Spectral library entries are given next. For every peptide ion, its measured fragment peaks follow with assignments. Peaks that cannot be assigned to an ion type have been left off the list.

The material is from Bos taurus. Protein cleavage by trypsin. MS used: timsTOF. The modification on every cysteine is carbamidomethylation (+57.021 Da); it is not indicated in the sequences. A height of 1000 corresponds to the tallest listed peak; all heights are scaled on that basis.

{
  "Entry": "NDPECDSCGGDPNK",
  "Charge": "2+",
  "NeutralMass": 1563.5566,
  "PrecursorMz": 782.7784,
  "peaks": {"358.204": [160, "y3"],"492.138": [82, "internal ECDS"],"530.250": [53, "y5"],"587.272": [81, "y6"],"725.766": [119, "y13^2"],"949.376": [55, "y9"],"1109.396": [61, "y10"],"1110.396": [72, "y10 M+1"],"1335.486": [1000, "y12"]}
}
How sure: firm, 99%